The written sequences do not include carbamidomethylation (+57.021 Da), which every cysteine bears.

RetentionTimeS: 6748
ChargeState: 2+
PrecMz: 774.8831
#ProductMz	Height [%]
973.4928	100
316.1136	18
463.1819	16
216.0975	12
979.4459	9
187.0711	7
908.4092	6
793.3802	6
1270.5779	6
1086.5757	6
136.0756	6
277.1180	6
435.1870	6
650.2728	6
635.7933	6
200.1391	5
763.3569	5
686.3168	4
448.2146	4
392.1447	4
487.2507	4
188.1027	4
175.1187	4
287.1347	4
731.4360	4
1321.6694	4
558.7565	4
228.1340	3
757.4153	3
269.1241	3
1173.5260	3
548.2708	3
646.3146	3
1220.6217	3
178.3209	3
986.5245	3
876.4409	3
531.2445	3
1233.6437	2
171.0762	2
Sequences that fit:
1. ADEFIPLLSDSEGR (confidence 0.99)
Modified residues: none
Formula: C67H105N17O25
Share of listed intensity explained: 64%
Bonds covered: 10 of 13
Order not shown by the fragments: A1-D2, S11-G13
Fragment ions: 973.4928 y9; 316.1136 b3; 463.1819 b4; 187.0711 b2; 1086.5757 y10; 277.1180 int EF; 435.1870 a4; 650.2728 y6; 763.3569 y7; 448.2146 y4; 392.1447 int DEF; 487.2507 y9^2+; 175.1187 y1; 986.5245 b9; 876.4409 y8; 1233.6437 y11

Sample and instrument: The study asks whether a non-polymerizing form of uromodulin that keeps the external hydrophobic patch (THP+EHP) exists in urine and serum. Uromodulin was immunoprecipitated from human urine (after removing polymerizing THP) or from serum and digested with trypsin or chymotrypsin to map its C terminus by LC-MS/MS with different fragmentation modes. Conditions of this sample: organism: Homo sapiens; method: Orbitrap Fusion Lumos, trypsin digest, EThcD. For digestion, trypsin was used. Fragmentation was done with HCD.